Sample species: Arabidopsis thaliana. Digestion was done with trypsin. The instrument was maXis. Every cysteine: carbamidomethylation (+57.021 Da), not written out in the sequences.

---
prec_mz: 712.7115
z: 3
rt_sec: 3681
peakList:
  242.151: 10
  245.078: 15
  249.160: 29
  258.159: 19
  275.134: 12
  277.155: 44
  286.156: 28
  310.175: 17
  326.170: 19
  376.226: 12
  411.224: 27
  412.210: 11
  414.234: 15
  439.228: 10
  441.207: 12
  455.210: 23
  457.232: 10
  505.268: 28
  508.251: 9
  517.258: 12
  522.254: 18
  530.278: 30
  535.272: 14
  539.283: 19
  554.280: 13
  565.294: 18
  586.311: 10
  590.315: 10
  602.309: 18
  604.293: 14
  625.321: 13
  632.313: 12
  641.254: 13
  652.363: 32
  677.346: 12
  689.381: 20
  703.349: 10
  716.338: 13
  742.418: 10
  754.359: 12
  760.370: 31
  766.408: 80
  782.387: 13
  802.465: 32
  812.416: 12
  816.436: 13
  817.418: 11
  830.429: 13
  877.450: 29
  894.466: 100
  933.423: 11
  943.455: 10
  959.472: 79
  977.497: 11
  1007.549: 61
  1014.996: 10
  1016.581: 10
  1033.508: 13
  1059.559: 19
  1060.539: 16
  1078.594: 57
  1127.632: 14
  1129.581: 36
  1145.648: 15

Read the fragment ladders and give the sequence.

The neutral mass is 2135.113 Da for the 3+ precursor at m/z 712.7115.

y ions in order from the C-terminus, measured from water plus a proton (19.018):
y2 310.175: +291.157 = possibly K + Y (order not shown)
y3 411.224: +101.049 = T
y4 539.283: +128.059 = Q
y5 652.363: +113.080 = L/I
y6 766.408: +114.045 = N
y7 894.466: +128.058 = Q
y8 1007.549: +113.083 = L/I
y9 1078.594: +71.045 = A
Final y -> MH+: 1057.53 = residues left unassigned

Starting from a proton (1.007), the b series reads from the N-terminus:
b2 277.155: +276.148 = possibly L/I + Y (order not shown)
b3 376.226: +99.071 = V
b4 505.268: +129.042 = E
b5 602.309: +97.041 = P
b7 830.429: +228.120 = possibly D + L/I, or E + V (order not shown)
b8 959.472: +129.043 = E
b10 1129.581: +170.109 = possibly A + V, or G + L/I (order not shown)

Between the cleavages of b 959.472 and y 1078.594, by the precursor mass: 99.06 = V

Partial sequence: {276.148}VEP{228.120}EVALQNLQT{291.157}. Any L could be I.

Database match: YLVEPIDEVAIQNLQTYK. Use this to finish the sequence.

YL accounts for the 276.148 gap (calc. 276.147).
ID accounts for the 228.120 gap (calc. 228.111).
YK accounts for the 291.157 gap (calc. 291.158).
Peptide mass: 2135.115 Da (calculated).

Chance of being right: 99%
Fragment ions:
310.175  y2
411.224  y3
539.283  y4
652.363  y5
766.408  y6
894.466  y7
1007.549  y8
1078.594  y9
816.436  y14++
277.155  b2
376.226  b3
505.268  b4
602.309  b5
830.429  b7
959.472  b8
1129.581  b10
522.254  y4-NH3
877.450  y7-NH3
439.228  y7-NH3++
812.416  b7-H2O
249.160  a2
242.151  IQ internal
245.078  DE internal
326.170  VEP internal
457.232  IDEV internal
554.280  PIDEV internal
625.321  PIDEVA internal